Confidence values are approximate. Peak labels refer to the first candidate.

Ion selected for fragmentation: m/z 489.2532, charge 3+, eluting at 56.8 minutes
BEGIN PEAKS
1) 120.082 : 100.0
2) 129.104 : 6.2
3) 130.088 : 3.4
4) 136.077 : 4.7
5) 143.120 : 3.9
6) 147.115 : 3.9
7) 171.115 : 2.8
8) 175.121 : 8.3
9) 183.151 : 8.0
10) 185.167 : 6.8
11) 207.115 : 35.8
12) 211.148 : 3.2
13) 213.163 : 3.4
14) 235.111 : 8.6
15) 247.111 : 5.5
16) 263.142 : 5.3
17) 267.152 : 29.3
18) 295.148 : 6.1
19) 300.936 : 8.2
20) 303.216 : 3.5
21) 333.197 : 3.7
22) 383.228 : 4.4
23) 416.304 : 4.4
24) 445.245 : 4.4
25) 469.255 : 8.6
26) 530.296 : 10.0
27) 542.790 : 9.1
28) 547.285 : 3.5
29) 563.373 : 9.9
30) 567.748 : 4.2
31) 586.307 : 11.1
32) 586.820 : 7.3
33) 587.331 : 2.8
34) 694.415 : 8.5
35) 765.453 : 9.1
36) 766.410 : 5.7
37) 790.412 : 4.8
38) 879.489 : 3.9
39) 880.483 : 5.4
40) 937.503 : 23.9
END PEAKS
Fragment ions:
m/z 120.082: F immonium
m/z 175.121: y1
m/z 207.115: int FS-CO
m/z 235.111: int FS
m/z 267.152: a2
m/z 295.148: b2
m/z 303.216: y2
m/z 383.228: y6++
m/z 416.304: y3
m/z 469.255: y8++
m/z 542.790: y9++
m/z 563.373: y4
m/z 586.307: y10++
m/z 694.415: y5
m/z 765.453: y6
m/z 880.483: y7
m/z 937.503: y8
Best candidate: FFSFGDAMFIKR, secure, 99%
Modifications: none | Mass error: +10.5 ppm | Share of listed intensity explained: 71% | Bond coverage: 10 of 11 | Observed mass: 1464.738 Da | Stretches of unproven order: none

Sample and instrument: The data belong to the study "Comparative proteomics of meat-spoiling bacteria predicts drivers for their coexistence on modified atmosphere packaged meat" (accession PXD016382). Conditions of this sample: material: bacterial cells; medium: meat simulation medium; time: exponential growth phase. Proteolysis: trypsin. Instrument: Q Exactive HF-X (fragmentation by HCD).